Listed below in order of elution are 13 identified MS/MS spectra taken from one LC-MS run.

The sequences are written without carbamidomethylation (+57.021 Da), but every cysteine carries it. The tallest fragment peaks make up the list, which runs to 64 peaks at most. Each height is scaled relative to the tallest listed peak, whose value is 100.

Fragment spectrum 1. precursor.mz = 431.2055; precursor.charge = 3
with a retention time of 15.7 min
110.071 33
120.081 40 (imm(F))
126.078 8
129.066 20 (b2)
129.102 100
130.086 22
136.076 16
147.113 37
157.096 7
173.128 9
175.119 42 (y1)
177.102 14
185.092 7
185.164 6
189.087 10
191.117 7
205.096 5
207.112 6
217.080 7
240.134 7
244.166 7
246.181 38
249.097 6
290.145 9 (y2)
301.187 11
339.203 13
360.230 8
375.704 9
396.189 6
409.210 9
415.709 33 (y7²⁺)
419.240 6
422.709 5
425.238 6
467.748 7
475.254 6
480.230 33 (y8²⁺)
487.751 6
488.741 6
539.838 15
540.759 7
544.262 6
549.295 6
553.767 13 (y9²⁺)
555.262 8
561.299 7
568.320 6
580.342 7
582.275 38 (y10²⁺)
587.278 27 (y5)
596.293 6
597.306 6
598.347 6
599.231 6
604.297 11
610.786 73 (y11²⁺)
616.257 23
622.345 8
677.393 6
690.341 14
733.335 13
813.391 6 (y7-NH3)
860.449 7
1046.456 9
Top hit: AGGFESRPAEDR
Est. probability: 0.99
Next best: -
Order taken from the database: S6-R7, P8-E10

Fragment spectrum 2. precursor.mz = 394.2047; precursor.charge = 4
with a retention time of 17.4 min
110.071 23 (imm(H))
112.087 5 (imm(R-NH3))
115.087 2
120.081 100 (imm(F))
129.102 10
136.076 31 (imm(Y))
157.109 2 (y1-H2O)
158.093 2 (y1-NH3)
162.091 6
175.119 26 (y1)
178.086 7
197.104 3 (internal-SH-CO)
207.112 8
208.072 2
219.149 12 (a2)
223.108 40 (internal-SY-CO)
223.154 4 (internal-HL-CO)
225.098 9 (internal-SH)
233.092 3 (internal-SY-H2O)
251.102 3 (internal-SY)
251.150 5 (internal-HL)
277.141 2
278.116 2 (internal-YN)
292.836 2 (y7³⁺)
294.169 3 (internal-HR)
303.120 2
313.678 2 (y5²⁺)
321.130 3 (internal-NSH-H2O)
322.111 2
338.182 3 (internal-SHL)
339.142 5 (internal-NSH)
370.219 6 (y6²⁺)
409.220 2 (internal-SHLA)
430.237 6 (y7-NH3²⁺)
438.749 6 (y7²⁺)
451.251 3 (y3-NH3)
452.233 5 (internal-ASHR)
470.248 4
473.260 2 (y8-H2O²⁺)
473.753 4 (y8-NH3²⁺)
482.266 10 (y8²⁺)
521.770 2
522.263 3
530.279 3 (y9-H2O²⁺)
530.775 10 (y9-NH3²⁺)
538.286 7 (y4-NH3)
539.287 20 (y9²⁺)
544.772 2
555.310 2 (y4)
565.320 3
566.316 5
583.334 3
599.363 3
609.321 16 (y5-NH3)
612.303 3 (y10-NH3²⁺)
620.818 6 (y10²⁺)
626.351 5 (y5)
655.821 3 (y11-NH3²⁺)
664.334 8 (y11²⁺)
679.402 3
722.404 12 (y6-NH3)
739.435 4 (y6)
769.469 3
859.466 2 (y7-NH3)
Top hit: VFSYNSHLASHRR
Est. probability: 0.99
Next best: -
Order taken from the database: V1-F2, S10-R12

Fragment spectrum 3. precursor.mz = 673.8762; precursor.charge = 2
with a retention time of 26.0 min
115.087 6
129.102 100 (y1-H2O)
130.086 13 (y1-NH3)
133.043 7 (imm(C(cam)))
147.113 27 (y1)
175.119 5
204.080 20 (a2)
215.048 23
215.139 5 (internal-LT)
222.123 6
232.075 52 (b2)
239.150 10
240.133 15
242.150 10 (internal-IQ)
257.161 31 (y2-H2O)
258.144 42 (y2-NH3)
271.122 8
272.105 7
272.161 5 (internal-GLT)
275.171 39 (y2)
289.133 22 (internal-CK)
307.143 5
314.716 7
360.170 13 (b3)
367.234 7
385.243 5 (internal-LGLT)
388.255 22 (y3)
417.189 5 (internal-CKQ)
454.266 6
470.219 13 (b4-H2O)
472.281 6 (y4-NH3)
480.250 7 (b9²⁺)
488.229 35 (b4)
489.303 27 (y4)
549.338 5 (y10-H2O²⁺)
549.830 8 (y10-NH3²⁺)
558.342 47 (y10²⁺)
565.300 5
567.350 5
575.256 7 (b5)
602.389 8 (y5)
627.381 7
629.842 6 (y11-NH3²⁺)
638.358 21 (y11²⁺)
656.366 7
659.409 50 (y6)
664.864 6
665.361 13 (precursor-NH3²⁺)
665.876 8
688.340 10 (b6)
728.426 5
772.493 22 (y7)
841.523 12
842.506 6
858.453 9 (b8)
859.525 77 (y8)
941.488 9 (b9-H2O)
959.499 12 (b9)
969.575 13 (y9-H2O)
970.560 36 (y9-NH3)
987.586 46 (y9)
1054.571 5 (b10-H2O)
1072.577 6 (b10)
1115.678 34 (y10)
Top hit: ACKQSLGLTIQK
Est. probability: 0.99
Next best: -
Order taken from the database: none

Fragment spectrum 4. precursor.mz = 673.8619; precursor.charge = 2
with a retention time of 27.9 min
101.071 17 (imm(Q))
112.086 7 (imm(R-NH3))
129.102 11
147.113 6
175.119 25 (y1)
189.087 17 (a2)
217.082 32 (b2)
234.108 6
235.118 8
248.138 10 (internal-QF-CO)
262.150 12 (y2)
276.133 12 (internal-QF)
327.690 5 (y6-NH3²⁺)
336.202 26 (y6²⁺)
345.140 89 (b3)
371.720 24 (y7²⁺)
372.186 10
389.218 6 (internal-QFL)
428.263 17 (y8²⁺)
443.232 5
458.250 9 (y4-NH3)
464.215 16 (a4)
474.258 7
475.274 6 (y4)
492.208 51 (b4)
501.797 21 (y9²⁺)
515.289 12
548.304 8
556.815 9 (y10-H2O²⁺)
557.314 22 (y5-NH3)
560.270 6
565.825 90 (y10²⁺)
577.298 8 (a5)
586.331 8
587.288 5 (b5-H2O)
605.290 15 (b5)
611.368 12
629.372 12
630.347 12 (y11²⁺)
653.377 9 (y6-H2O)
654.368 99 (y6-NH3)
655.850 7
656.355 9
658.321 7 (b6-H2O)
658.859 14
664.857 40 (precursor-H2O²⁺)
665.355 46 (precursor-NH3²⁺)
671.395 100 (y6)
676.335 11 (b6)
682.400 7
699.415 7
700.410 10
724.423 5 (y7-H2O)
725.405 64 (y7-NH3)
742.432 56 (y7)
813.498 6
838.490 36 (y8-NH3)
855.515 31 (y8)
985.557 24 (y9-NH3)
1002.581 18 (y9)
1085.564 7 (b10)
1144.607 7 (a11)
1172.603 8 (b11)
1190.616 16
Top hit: SEQFLAPVGRSR
Est. probability: 0.99
Next best: -
Order taken from the database: P7-V8, G9-R10

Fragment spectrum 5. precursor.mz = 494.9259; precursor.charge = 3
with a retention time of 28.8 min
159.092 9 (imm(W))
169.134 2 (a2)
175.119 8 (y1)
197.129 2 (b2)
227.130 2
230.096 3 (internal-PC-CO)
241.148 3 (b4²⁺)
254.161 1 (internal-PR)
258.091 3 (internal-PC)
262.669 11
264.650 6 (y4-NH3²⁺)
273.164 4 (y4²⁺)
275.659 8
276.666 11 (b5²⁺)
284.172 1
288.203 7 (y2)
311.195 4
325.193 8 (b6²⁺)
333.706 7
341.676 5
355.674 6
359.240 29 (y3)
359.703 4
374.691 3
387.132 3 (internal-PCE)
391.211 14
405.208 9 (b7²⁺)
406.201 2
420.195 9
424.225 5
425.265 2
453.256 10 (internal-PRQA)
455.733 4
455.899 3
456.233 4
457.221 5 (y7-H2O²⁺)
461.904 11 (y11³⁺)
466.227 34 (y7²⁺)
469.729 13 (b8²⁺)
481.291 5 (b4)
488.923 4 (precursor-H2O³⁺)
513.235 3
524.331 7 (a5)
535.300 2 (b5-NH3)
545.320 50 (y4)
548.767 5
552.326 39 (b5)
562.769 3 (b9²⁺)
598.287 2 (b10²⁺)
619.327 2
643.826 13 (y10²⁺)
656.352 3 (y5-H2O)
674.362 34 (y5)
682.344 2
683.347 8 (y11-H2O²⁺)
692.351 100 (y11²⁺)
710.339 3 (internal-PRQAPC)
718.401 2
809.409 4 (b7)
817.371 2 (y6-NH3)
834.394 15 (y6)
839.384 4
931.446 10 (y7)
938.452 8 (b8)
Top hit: VPRQAPCEWAIR
Est. probability: 0.99
Next best: -
Order taken from the database: R3-Q4

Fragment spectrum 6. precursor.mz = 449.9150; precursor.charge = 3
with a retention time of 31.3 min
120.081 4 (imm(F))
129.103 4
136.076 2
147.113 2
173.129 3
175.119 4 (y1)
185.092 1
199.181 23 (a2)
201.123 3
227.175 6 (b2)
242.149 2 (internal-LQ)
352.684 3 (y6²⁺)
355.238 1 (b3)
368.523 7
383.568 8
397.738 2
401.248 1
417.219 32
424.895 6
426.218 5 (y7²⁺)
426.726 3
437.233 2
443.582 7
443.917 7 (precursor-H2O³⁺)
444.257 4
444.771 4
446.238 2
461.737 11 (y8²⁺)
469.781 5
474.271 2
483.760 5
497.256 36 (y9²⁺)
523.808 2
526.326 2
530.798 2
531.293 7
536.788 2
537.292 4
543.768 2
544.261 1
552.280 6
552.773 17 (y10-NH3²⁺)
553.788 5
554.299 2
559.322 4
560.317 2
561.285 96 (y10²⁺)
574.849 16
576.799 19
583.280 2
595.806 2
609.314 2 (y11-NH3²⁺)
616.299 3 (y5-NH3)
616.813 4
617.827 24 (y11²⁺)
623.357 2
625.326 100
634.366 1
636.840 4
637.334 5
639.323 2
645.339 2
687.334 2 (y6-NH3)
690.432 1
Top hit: LLQAAFAAARCR
Est. probability: 0.99
Next best: -
Order taken from the database: A7-C11

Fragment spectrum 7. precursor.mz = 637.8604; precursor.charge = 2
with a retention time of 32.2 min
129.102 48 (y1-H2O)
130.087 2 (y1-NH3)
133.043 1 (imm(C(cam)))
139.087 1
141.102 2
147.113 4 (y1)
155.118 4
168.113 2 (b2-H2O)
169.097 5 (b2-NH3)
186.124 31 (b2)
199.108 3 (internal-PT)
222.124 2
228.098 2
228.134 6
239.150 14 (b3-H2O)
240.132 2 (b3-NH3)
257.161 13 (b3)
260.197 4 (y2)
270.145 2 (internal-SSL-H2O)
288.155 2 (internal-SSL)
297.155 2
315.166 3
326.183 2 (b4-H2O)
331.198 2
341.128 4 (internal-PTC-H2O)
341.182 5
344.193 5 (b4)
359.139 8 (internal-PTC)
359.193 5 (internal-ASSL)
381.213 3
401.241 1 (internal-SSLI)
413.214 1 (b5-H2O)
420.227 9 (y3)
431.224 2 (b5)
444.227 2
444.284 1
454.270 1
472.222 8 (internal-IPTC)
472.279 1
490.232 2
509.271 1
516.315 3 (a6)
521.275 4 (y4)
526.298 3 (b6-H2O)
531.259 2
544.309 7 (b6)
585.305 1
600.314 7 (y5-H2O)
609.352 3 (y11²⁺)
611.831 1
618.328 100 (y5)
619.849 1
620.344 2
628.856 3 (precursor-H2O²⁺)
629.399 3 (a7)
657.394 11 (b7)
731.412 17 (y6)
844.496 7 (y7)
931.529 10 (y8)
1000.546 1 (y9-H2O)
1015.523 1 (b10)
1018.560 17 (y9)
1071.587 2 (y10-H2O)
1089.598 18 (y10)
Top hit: GKASSLIPTCLK
Est. probability: 0.99
Next best: -
Order taken from the database: none

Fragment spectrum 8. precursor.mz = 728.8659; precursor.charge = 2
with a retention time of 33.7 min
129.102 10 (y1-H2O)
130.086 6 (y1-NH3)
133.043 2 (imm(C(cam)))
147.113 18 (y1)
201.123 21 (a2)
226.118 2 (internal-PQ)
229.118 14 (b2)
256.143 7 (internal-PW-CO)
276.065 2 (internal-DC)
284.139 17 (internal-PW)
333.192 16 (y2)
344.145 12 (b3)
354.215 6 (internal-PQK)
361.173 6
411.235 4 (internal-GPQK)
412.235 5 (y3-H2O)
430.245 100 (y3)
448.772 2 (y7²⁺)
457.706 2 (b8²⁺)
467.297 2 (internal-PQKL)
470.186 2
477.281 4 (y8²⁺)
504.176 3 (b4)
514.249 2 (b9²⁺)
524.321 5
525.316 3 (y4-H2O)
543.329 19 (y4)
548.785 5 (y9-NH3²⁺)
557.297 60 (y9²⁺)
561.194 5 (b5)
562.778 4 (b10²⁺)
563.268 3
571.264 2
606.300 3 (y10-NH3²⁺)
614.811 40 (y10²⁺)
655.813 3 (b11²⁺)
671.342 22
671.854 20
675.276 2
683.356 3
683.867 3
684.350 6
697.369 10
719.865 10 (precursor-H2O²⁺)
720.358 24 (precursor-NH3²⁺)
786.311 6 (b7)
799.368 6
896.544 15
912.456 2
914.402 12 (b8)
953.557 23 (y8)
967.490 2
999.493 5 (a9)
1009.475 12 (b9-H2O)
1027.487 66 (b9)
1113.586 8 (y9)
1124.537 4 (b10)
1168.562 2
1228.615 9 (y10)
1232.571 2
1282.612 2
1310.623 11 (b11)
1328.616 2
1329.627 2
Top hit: DLDCGPQKLPWK
Est. probability: 0.99
Next best: -
Order taken from the database: D1-L2, P6-Q7

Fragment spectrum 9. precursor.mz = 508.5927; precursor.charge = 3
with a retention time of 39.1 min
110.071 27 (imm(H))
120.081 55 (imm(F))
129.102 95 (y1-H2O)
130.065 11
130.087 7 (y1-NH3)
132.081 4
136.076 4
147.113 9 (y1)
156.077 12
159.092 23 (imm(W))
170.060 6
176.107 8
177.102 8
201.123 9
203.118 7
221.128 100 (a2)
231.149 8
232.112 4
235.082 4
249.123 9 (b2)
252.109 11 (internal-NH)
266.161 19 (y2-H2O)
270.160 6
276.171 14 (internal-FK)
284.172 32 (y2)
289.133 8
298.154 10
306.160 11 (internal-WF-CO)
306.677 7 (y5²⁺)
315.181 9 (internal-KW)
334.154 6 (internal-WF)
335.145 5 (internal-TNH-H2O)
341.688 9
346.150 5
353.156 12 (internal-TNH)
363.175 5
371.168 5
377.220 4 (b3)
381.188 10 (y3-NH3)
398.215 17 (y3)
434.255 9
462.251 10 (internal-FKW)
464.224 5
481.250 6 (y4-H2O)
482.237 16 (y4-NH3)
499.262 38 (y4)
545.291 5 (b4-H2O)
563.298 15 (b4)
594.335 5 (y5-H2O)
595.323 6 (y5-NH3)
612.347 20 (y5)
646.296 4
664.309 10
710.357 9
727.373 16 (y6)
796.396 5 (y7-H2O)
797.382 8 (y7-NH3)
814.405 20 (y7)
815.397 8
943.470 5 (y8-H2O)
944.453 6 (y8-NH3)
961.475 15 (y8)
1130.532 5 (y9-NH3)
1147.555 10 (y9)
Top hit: TFKWFSDLTNHK
Est. probability: 0.99
Next best: -
Order taken from the database: T1-F2

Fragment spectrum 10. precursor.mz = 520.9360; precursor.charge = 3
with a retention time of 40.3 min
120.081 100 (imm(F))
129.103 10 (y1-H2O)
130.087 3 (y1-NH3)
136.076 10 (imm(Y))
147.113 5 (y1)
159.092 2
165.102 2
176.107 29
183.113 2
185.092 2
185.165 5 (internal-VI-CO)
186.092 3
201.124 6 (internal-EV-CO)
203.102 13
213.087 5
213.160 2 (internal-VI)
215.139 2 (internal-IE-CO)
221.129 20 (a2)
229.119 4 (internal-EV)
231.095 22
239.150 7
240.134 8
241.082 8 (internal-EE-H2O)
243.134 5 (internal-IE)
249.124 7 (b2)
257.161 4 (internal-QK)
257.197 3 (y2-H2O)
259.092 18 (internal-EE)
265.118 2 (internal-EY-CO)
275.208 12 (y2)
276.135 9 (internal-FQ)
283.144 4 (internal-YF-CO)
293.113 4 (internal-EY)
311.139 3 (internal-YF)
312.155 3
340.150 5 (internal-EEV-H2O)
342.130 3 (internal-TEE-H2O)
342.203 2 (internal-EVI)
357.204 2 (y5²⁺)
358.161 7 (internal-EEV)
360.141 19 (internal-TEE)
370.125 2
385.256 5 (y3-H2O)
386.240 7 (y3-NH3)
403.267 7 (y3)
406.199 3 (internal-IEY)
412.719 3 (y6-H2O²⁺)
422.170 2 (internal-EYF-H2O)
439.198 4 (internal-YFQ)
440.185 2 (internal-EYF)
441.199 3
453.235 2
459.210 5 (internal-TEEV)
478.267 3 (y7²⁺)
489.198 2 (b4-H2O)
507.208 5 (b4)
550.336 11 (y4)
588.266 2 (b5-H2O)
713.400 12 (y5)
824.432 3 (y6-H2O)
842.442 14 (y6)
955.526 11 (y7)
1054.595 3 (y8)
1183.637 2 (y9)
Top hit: FTEEVIEYFQKK
Est. probability: 0.99
Next best: -
Order taken from the database: F1-T2

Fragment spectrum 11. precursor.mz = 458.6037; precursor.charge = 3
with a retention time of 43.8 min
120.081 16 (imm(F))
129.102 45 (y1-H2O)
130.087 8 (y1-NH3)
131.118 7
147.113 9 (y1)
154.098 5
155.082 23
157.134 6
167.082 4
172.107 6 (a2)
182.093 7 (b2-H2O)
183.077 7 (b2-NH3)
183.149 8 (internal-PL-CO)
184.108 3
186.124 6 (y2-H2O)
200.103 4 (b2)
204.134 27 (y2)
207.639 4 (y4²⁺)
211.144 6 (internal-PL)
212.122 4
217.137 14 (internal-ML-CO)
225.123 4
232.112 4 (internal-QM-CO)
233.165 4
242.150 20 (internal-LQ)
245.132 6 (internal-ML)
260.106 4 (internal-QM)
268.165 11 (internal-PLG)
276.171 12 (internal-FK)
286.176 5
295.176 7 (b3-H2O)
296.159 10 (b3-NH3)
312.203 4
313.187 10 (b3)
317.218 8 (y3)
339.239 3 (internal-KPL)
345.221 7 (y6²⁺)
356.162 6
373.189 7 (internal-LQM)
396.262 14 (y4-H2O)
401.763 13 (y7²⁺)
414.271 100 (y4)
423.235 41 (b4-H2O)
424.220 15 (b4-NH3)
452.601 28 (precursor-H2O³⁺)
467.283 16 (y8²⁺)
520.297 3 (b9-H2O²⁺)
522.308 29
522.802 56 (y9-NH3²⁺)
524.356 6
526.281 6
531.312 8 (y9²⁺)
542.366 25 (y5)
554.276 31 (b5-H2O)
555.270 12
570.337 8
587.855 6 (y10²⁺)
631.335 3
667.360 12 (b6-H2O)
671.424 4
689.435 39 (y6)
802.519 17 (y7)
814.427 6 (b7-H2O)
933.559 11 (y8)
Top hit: QALQMLFKPLGK
Est. probability: 0.99
Next best: -
Order taken from the database: Q1-A2

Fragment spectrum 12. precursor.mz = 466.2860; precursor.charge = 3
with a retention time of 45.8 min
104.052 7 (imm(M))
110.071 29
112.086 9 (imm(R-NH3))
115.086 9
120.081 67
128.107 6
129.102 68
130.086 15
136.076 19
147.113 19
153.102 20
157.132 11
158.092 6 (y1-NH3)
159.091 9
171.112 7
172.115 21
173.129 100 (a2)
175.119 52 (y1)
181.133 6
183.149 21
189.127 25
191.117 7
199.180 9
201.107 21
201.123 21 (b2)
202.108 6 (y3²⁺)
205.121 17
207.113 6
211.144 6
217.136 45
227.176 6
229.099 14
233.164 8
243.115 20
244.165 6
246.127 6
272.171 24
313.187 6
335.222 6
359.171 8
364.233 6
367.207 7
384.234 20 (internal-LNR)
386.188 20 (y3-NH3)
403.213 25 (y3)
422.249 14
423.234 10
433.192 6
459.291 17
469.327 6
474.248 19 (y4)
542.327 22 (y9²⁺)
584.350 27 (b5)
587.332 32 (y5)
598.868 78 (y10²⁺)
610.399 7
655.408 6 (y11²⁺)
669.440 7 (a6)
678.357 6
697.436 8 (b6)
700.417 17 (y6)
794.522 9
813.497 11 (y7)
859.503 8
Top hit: SLLNRIILAPMR
Est. probability: 0.99
Next best: -
Order taken from the database: N4-R5, P10-M11

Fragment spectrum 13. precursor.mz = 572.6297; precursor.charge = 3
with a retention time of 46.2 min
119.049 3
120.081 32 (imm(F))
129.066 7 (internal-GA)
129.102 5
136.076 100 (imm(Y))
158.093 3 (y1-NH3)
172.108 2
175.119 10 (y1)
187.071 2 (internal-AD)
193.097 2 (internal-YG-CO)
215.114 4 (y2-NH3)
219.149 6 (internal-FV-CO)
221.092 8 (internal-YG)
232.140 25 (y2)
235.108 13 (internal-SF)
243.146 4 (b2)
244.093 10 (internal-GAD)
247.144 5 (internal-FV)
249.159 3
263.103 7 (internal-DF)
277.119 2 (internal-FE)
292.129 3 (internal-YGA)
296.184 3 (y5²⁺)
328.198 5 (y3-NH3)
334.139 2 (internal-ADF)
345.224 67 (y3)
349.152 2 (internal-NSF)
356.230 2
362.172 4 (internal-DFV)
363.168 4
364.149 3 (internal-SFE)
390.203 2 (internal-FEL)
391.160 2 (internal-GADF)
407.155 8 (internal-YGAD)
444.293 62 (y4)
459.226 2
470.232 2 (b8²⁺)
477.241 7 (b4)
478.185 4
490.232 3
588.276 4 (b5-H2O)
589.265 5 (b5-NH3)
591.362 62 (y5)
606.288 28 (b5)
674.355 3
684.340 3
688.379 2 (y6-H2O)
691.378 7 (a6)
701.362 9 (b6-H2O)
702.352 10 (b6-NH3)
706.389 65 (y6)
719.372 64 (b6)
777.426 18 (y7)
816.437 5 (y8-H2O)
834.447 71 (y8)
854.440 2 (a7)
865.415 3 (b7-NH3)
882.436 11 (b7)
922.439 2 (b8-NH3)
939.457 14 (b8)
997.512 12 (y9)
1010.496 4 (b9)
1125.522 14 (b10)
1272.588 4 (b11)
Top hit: KNSFELYGADFVLGR
Est. probability: 0.99
Next best: -
Order taken from the database: K1-N2, S3-F4

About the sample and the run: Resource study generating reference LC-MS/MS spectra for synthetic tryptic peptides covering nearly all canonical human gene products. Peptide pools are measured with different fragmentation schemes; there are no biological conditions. Peptide fragmentation: HCD. Material: synthetic peptides.